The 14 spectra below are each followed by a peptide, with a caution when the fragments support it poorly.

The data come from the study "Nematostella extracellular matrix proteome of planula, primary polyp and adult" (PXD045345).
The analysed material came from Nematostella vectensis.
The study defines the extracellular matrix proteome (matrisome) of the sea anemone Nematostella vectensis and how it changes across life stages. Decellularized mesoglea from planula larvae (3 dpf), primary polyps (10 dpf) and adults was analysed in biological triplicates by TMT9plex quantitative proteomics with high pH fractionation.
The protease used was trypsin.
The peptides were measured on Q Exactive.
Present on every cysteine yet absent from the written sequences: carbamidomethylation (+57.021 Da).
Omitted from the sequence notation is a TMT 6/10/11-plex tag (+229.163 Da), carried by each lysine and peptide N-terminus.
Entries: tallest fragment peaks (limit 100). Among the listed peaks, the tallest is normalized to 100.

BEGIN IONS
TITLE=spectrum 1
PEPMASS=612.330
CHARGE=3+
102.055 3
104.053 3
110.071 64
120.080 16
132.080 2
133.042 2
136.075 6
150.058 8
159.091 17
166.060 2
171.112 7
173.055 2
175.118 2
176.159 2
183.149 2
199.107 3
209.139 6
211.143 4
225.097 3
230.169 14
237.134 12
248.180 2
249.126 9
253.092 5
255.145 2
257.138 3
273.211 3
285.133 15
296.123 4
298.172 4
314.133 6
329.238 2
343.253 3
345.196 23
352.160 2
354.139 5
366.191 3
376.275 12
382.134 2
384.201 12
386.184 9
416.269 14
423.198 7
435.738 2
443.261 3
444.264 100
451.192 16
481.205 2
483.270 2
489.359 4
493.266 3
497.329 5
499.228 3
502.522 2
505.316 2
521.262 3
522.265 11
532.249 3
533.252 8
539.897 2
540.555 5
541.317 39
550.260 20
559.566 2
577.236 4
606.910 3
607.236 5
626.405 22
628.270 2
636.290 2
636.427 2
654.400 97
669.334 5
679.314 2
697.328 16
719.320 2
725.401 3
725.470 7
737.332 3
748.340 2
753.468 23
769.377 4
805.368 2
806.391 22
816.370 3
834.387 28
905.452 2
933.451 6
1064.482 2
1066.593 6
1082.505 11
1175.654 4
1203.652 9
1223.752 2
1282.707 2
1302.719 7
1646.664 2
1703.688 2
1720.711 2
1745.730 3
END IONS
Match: DVPLVPTDHVFHVM
Certainty: firm, 99%
Monoisotopic mass: 1833.9650 Da; Cleavages seen: 11 of 13; Measured neutral mass: 1833.968 Da
Fragment assignments: 104.053 = imm(M), 110.071 = imm(H), 120.080 = imm(F), 150.058 = y1, 171.112 = int PT-CO, 183.149 = int PL-CO, 199.107 = int PT, 209.139 = int HV-CO, 211.143 = int PL, 225.097 = int DH-CO, 230.169 = intact tag, 237.134 = int HV, 249.126 = y2, 253.092 = int DH, 257.138 = int FH-CO, 285.133 = int FH, 296.123 = int PTD-H2O, 314.133 = int PTD, 345.196 = b1, 352.160 = int DHV, 354.139 = int TDH, 384.201 = int HVF, 386.184 = y3, 416.269 = a2, 444.264 = b2, 451.192 = int PTDH, 483.270 = int VFHV, 499.228 = int DHVF, 521.262 = int HVFH, 533.252 = y4, 541.317 = b3, 550.260 = int PTDHV, 626.405 = a4, 654.400 = b4, 697.328 = int PTDHVF, 725.401 = b11++, 725.470 = a5, 753.468 = b5, 769.377 = y6, 1066.593 = b8, 1082.505 = y9, 1175.654 = a9, 1203.652 = b9, 1302.719 = b10

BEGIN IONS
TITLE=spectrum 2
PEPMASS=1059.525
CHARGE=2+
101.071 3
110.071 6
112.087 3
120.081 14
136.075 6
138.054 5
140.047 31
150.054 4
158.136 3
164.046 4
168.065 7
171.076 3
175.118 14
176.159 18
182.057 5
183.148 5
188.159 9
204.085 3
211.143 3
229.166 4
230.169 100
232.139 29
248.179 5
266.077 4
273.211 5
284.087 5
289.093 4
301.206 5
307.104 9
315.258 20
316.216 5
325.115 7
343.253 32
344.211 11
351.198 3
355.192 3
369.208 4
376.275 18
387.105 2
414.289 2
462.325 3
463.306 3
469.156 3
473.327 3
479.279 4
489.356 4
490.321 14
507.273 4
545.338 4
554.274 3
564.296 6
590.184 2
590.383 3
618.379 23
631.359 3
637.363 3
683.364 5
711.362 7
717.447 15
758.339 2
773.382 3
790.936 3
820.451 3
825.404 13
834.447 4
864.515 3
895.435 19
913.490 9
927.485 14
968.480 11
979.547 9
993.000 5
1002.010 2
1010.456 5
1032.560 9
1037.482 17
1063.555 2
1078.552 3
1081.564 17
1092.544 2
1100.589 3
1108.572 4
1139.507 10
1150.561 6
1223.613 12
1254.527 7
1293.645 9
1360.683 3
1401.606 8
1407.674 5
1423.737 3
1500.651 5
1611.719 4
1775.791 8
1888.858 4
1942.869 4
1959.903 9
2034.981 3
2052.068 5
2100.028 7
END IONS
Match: IFQVFDEDKSGEMD
Certainty: firm, 99%
Monoisotopic mass: 2117.0393 Da; Cleavages seen: 12 of 13; Measured neutral mass: 2117.035 Da
Fragment assignments: 101.071 = imm(Q), 120.081 = imm(F), 230.169 = intact tag, 315.258 = a1, 343.253 = b1, 462.325 = a2, 490.321 = b2, 590.383 = a3, 618.379 = b3, 631.359 = int KSGE, 717.447 = b4, 790.936 = b9++, 834.447 = b10++, 864.515 = b5, 895.435 = y6, 927.485 = b12++, 979.547 = b6, 993.000 = b13++, 1010.456 = y7, 1108.572 = b7, 1139.507 = y8, 1223.613 = b8, 1254.527 = y9, 1401.606 = y10, 1500.651 = y11, 1611.719 = y12-NH3, 1775.791 = y13

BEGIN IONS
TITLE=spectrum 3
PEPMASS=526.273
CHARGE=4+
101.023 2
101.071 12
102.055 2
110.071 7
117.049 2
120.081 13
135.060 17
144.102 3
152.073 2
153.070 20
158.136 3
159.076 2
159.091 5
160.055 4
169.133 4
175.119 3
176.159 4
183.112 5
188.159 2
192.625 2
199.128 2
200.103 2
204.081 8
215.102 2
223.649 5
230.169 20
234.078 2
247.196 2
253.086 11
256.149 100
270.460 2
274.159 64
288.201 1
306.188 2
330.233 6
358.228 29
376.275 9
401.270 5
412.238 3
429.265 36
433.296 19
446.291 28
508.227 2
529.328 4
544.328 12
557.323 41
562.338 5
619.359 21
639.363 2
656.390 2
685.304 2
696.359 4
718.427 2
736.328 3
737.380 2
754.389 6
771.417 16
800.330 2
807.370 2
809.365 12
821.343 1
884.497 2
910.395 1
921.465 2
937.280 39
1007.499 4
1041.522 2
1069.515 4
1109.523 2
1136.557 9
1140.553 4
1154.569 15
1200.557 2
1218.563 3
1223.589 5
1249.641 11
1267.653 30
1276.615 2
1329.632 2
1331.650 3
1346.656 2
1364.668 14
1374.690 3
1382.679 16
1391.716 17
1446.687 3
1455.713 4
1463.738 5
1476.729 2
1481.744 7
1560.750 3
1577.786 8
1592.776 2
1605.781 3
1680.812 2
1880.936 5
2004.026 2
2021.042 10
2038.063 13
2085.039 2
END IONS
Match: unassigned
Measured neutral mass: 2101.063 Da

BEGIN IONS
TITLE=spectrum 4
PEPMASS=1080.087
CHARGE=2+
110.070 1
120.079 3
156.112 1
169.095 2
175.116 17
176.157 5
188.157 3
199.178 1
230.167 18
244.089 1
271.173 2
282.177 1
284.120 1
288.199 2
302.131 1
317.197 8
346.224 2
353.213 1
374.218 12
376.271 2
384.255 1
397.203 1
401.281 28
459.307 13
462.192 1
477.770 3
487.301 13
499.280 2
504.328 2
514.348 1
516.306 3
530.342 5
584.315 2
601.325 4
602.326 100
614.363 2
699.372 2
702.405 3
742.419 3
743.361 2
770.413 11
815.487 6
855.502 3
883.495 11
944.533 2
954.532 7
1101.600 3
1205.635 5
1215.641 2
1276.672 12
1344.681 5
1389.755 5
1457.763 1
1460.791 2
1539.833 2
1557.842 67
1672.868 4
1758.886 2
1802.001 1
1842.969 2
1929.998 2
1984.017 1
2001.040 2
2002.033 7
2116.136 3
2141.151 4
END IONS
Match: SGIDPAIAFNELSVDLIR
Certainty: good, 90%
Monoisotopic mass: 2158.1837 Da; Cleavages seen: 16 of 17; Measured neutral mass: 2158.159 Da
Fragment assignments: 120.079 = imm(F), 169.095 = int PA, 175.116 = y1, 230.167 = intact tag, 244.089 = int NE, 271.173 = y2-NH3, 282.177 = int PAI, 284.120 = int DPA, 288.199 = y2, 302.131 = int SVD, 317.197 = b1, 346.224 = a2, 353.213 = int PAIA, 374.218 = b2, 384.255 = y3-NH3, 397.203 = int IDPA, 401.281 = y3, 459.307 = a3, 462.192 = int AFNE, 487.301 = b3, 499.280 = y4-NH3, 516.306 = y4, 584.315 = b4-H2O, 602.326 = b4, 699.372 = b5, 702.405 = y6, 742.419 = a6, 770.413 = b6, 815.487 = y7, 855.502 = a7, 883.495 = b7, 944.533 = y8, 954.532 = b8, 1101.600 = b9, 1205.635 = y10, 1215.641 = b10, 1276.672 = y11, 1344.681 = b11, 1389.755 = y12, 1457.763 = b12, 1460.791 = y13, 1539.833 = y14-H2O, 1557.842 = y14, 1672.868 = y15, 1758.886 = b15, 1842.969 = y17

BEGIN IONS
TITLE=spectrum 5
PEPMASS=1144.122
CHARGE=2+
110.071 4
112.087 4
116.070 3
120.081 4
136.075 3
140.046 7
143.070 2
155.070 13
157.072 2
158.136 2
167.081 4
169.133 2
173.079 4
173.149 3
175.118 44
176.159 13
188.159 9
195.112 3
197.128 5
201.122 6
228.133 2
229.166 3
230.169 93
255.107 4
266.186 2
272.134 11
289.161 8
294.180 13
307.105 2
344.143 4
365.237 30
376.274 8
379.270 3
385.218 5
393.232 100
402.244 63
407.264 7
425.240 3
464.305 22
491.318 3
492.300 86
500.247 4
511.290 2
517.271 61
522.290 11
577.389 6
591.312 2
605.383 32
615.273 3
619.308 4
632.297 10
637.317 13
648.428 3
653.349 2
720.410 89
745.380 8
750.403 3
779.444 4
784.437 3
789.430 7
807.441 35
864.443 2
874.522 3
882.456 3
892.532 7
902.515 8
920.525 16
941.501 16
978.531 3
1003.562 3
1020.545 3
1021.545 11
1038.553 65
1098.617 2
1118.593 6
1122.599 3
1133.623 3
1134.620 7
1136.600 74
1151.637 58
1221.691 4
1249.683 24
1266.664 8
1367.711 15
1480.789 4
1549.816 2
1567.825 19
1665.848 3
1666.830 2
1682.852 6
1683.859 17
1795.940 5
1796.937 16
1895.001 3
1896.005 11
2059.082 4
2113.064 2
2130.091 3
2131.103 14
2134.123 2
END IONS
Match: YVIDSITDLPPVIDDINR
Certainty: firm, 99%
Monoisotopic mass: 2286.2310 Da; Cleavages seen: 16 of 17; Measured neutral mass: 2286.229 Da
Fragment assignments: 112.087 = imm(R-NH3), 136.075 = imm(Y), 169.133 = int PV-CO, 175.118 = y1, 195.112 = int PP, 197.128 = int PV, 201.122 = int SI, 228.133 = int IN, 230.169 = intact tag, 272.134 = y2-NH3, 289.161 = y2, 294.180 = int PPV, 344.143 = int IDD, 365.237 = a1, 385.218 = y3-NH3, 393.232 = b1, 402.244 = y3, 407.264 = int LPPV, 425.240 = int PVID, 464.305 = a2, 492.300 = b2, 500.247 = y4-NH3, 517.271 = y4, 522.290 = int PPVID, 577.389 = a3, 605.383 = b3, 615.273 = y5-NH3, 632.297 = y5, 637.317 = int PPVIDD, 653.349 = int PVIDDI, 720.410 = b4, 745.380 = y6, 779.444 = a5, 789.430 = b5-H2O, 807.441 = b5, 892.532 = a6, 902.515 = b6-H2O, 920.525 = b6, 941.501 = y8, 1003.562 = b7-H2O, 1020.545 = y9-H2O, 1038.553 = y9, 1118.593 = b8-H2O, 1133.623 = y10-H2O, 1134.620 = y10-NH3, 1136.600 = b8, 1151.637 = y10, 1221.691 = a9, 1249.683 = b9, 1266.664 = y11, 1367.711 = y12, 1480.789 = y13, 1549.816 = y14-H2O, 1567.825 = y14, 1682.852 = y15, 1795.940 = y16, 1895.001 = y17

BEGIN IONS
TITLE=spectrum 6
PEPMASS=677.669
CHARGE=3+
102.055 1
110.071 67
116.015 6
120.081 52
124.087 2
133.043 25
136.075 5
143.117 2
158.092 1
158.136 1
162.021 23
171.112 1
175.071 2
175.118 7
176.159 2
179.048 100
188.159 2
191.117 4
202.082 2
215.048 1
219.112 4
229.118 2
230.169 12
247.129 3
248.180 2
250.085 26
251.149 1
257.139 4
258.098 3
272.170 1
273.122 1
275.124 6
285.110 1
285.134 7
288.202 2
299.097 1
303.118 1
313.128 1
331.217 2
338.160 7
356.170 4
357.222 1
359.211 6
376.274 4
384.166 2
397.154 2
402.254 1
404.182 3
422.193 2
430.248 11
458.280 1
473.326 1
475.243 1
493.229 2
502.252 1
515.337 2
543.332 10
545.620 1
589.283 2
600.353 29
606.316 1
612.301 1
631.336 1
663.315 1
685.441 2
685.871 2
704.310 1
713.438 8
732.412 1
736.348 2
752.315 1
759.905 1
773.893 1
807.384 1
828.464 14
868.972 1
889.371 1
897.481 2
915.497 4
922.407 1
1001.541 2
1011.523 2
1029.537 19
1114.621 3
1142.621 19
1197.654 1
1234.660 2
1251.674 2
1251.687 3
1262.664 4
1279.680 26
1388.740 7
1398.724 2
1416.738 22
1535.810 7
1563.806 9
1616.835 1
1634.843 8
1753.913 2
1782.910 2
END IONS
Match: EALGIDSNIHHFAFAC
Certainty: firm, 99%
Monoisotopic mass: 2029.9883 Da; Cleavages seen: 15 of 15; Measured neutral mass: 2029.985 Da
Fragment assignments: 102.055 = imm(E), 110.071 = imm(H), 120.081 = imm(F), 133.043 = imm(C(cam)), 143.117 = int LG-CO, 171.112 = int LG, 179.048 = y1, 191.117 = int FA-CO, 202.082 = int SN, 219.112 = int FA, 229.118 = int ID, 230.169 = intact tag, 247.129 = int HH-CO, 250.085 = y2, 251.149 = int IH, 257.139 = int HF-CO, 275.124 = int HH, 285.134 = int HF, 331.217 = a1, 356.170 = int HFA, 359.211 = b1, 397.154 = y3, 402.254 = a2, 422.193 = int HHF, 430.248 = b2, 493.229 = int HHFA, 502.252 = int NIHH, 515.337 = a3, 543.332 = b3, 600.353 = b4, 631.336 = b10-H2O++, 685.441 = a5, 713.438 = b5, 752.315 = y6, 773.893 = b12-NH3++, 828.464 = b6, 889.371 = y7, 897.481 = b7-H2O, 915.497 = b7, 1001.541 = a8, 1011.523 = b8-H2O, 1029.537 = b8, 1114.621 = a9, 1142.621 = b9, 1251.687 = a10, 1262.664 = b10-NH3, 1279.680 = b10, 1388.740 = a11, 1398.724 = b11-H2O, 1416.738 = b11, 1535.810 = a12, 1563.806 = b12, 1616.835 = b13-H2O, 1634.843 = b13

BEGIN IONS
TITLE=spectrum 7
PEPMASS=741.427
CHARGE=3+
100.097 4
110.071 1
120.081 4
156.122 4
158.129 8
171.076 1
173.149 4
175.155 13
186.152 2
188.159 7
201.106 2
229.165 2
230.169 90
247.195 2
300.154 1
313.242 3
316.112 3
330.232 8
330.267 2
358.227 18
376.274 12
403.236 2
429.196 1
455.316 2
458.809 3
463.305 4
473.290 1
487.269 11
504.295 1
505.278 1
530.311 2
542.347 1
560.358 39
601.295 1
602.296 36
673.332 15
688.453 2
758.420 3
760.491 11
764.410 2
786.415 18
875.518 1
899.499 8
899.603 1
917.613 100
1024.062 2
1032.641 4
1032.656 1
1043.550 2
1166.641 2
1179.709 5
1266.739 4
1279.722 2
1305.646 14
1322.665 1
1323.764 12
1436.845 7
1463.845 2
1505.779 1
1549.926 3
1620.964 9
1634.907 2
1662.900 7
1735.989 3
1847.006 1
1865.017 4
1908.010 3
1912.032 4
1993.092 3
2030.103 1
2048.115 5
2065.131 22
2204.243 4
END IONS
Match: QEDALLGSFDKP[Oxidation]AK
Certainty: tentative, 55%
Measured neutral mass: 2221.259 Da
Fragment assignments: 120.081 = imm(F), 230.169 = intact tag, 300.154 = int DAL, 316.112 = int EDA, 330.232 = a1, 358.227 = b1, 376.274 = y1, 429.196 = int EDAL, 473.290 = int DK, 487.269 = b2, 542.347 = y3-H2O, 560.358 = y3, 602.296 = b3, 673.332 = b4, 758.420 = a5, 786.415 = b5, 899.499 = b6, 899.603 = y4-H2O, 917.613 = y4, 1032.641 = y5, 1043.550 = b8, 1179.709 = y6, 1266.739 = y7, 1305.646 = b10, 1323.764 = y8, 1436.845 = y9, 1549.926 = y10, 1620.964 = y11, 1634.907 = a11, 1662.900 = b11, 1735.989 = y12, 1865.017 = y13

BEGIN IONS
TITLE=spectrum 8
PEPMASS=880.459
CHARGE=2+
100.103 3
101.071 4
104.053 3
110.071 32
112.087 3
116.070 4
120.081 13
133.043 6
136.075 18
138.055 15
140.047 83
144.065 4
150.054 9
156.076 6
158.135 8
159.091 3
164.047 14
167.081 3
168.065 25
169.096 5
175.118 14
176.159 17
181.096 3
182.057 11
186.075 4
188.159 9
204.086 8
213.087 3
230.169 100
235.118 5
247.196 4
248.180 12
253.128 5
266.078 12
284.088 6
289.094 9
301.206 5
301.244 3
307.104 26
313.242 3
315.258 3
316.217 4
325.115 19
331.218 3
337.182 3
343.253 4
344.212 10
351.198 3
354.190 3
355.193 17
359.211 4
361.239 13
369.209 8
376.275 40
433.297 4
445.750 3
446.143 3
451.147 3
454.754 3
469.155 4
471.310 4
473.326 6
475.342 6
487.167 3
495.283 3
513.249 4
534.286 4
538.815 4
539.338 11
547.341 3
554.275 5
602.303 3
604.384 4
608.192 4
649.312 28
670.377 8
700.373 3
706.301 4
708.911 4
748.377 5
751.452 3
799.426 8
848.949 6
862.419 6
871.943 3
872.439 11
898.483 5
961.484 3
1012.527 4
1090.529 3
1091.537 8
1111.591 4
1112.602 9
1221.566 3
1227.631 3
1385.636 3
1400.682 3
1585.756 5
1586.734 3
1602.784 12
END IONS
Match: NW[Trp->Kynurenin]DVNVEMYK
Certainty: good, 90%
Monoisotopic mass: 1758.9017 Da; Cleavages seen: 9 of 9; Measured neutral mass: 1758.903 Da
Fragment assignments: 104.053 = imm(M), 136.075 = imm(Y), 159.091 = imm(W), 230.169 = intact tag, 316.217 = a1, 344.212 = b1, 376.275 = y1, 534.286 = b2, 539.338 = y2, 649.312 = b3, 670.377 = y3, 748.377 = b4, 799.426 = y4, 862.419 = b5, 871.943 = precursor-NH3++, 898.483 = y5, 961.484 = b6, 1012.527 = y6, 1090.529 = b7, 1111.591 = y7, 1221.566 = b8

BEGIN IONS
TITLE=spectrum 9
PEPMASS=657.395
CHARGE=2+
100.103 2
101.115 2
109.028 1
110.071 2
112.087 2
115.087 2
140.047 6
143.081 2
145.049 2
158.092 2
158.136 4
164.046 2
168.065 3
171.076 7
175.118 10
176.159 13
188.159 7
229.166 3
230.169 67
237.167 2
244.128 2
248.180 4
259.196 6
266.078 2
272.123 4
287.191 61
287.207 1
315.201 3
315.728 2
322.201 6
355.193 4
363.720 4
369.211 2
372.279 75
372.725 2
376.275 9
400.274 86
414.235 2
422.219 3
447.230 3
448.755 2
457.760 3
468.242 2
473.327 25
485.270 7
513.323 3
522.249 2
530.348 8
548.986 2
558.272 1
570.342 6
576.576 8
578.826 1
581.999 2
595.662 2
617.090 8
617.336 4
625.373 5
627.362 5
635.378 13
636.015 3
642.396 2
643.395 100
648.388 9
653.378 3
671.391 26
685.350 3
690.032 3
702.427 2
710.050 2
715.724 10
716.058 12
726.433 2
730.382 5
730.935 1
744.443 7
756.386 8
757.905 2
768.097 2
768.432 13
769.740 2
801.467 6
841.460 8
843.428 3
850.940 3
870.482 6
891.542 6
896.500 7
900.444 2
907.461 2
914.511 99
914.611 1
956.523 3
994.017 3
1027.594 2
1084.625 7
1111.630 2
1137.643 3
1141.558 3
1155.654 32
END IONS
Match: GIP[Oxidation]GTP[Oxidation]GPK
Certainty: fair, 75%
Measured neutral mass: 1312.775 Da
Fragment assignments: 143.081 = int P[Oxidation]G-CO, 171.076 = int P[Oxidation]G, 230.169 = intact tag, 259.196 = a1, 272.123 = int P[Oxidation]GT, 287.191 = b1, 322.201 = y4++, 363.720 = y5-H2O++, 372.279 = a2, 372.725 = y5++, 376.275 = y1, 400.274 = b2, 448.755 = y7-H2O++, 457.760 = y7++, 473.327 = y2, 513.323 = b3, 530.348 = y3, 570.342 = b4, 643.395 = y4, 648.388 = precursor-H2O++, 653.378 = b5-H2O, 671.391 = b5, 726.433 = y5-H2O, 744.443 = y5, 801.467 = y6, 841.460 = b7, 896.500 = y7-H2O, 914.511 = y7, 1027.594 = y8

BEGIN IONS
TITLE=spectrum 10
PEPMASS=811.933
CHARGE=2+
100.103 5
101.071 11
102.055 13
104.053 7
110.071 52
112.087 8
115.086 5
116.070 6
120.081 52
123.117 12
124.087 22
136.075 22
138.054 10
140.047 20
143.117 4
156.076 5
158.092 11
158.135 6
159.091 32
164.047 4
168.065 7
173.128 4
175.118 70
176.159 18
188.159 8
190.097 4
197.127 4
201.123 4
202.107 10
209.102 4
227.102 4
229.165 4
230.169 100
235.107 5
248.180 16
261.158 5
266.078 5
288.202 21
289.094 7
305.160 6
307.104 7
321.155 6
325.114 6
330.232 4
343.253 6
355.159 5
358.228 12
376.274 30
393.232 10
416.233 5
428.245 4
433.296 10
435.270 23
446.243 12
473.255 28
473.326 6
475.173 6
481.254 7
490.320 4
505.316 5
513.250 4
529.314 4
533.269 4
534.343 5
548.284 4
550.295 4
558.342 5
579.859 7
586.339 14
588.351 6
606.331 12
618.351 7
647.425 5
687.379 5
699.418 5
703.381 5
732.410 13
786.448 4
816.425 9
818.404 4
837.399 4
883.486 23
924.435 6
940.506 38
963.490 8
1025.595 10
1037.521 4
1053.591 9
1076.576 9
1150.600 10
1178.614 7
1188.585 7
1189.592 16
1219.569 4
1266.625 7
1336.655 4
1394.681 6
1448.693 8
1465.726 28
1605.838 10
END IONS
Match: QDILSSAQ[Deamidated]DLFR
Certainty: firm, 98%
Monoisotopic mass: 1621.8514 Da; Cleavages seen: 8 of 11; Measured neutral mass: 1621.851 Da
Fragment assignments: 101.071 = imm(Q), 112.087 = imm(R-NH3), 120.081 = imm(F), 158.092 = y1-NH3, 175.118 = y1, 230.169 = intact tag, 305.160 = y2-NH3, 330.232 = a1, 358.228 = b1, 435.270 = y3, 473.255 = b2, 533.269 = y4-NH3, 550.295 = y4, 558.342 = a3, 586.339 = b3, 699.418 = b4, 786.448 = b5, 837.399 = y7, 924.435 = y8, 1037.521 = y9, 1150.600 = y10, 1188.585 = b9

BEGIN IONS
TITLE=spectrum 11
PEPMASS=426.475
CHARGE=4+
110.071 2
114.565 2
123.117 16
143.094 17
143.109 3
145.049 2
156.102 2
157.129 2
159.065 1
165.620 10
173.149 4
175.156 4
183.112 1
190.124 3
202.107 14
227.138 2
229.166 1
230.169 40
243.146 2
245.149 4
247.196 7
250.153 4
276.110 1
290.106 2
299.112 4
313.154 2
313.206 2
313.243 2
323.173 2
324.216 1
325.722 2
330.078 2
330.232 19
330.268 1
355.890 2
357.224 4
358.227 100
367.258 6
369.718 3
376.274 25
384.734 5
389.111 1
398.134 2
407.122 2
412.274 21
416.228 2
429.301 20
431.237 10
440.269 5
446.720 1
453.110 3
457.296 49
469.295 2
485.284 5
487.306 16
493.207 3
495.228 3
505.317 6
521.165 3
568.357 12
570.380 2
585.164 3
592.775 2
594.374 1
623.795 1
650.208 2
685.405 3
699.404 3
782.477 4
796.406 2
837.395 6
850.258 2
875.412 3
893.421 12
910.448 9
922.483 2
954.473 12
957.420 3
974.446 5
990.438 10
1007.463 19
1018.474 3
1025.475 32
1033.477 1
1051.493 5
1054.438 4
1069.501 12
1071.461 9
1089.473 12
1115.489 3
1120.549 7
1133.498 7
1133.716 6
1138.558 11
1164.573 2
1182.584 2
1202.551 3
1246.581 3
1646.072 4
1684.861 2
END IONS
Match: no confident match
Measured neutral mass: 1701.871 Da

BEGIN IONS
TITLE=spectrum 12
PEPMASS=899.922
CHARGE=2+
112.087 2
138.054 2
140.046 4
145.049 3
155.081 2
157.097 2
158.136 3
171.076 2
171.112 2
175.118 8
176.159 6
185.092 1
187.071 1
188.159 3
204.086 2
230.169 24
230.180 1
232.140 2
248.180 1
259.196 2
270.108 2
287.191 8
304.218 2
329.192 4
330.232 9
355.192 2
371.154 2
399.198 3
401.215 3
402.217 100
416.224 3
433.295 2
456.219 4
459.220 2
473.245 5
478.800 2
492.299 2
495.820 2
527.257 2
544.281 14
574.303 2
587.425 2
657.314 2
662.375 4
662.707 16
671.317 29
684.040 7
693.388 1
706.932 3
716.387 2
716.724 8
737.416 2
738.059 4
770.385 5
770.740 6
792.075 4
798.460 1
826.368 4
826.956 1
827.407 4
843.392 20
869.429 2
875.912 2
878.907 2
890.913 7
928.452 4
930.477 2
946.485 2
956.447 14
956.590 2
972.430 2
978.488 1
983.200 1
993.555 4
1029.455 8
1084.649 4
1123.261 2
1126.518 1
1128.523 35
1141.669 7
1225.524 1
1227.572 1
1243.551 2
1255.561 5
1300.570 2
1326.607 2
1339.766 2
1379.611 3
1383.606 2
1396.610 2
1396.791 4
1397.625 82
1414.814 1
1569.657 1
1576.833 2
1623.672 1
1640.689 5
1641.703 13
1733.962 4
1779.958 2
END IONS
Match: GDPGDVGEP[Oxidation]GEAGPSGR
Certainty: fair, 75%
Measured neutral mass: 1797.829 Da
Fragment assignments: 112.087 = imm(R-NH3), 155.081 = int PG, 157.097 = int VG, 171.076 = int P[Oxidation]G, 175.118 = y1, 185.092 = int PS, 187.071 = int GE, 230.169 = intact tag, 232.140 = y2, 259.196 = a1, 270.108 = int DPG, 287.191 = b1, 371.154 = int P[Oxidation]GEA, 399.198 = y4-NH3, 402.217 = b2, 416.224 = y4, 456.219 = y5-NH3, 473.245 = y5, 527.257 = y6-NH3, 544.281 = y6, 671.317 = b5, 770.385 = b6, 826.368 = y9-NH3, 827.407 = b7, 843.392 = y9, 890.913 = precursor-H2O++, 928.452 = a8, 956.447 = b8, 972.430 = y10, 1029.455 = y11, 1126.518 = b10, 1128.523 = y12, 1227.572 = a11, 1243.551 = y13, 1255.561 = b11, 1300.570 = y14, 1326.607 = b12, 1379.611 = y15-H2O, 1383.606 = b13, 1397.625 = y15

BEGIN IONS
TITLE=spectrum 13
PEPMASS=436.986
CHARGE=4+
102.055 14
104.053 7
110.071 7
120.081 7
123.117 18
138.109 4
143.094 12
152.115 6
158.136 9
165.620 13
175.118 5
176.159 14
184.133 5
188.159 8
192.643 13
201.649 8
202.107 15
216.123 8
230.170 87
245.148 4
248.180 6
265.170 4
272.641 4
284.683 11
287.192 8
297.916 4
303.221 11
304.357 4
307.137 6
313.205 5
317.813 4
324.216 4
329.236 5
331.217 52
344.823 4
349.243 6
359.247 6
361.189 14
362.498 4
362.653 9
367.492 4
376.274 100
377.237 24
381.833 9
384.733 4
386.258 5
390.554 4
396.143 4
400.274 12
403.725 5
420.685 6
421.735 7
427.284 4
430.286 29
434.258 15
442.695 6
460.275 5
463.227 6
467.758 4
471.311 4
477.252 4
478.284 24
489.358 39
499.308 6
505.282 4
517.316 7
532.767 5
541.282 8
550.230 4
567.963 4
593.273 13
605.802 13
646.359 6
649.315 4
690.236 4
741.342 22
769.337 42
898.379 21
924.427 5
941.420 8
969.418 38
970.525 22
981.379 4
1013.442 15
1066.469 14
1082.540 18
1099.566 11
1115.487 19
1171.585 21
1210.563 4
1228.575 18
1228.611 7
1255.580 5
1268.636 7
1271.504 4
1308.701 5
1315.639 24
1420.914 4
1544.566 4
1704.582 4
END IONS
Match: unknown
Measured neutral mass: 1743.915 Da

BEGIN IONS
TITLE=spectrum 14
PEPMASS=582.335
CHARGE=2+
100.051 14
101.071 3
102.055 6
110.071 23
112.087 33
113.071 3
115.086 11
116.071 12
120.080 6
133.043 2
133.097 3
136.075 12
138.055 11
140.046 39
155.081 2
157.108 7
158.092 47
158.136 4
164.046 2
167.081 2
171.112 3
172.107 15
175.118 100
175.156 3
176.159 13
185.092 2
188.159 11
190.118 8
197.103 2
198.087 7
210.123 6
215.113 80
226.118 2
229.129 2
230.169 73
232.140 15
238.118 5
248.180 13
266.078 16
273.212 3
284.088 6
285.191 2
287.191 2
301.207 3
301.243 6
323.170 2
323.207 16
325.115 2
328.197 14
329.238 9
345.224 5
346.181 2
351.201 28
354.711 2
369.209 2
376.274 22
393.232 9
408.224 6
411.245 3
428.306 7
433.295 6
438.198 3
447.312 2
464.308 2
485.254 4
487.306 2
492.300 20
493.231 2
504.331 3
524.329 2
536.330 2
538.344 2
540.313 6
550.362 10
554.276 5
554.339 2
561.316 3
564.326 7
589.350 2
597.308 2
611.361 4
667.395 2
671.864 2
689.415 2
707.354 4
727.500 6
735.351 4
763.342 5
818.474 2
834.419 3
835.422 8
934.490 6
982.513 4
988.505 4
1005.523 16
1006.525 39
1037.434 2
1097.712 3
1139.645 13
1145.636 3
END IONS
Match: VVFNQNGR selected as M+1
Certainty: firm, 98%
Monoisotopic mass: 1161.6457 Da; Cleavages seen: 6 of 7; Measured neutral mass: 1162.655 Da (M+1 peak)
Fragment assignments: 101.071 = imm(Q), 112.087 = imm(R-NH3), 120.080 = imm(F), 157.108 = y1-H2O, 158.092 = y1-NH3, 175.118 = y1, 215.113 = y2-NH3, 230.169 = intact tag, 232.140 = y2, 301.243 = a1, 329.238 = b1, 346.181 = y3, 428.306 = b2, 689.415 = b4, 735.351 = y6, 834.419 = y7, 835.422 = y7 iso1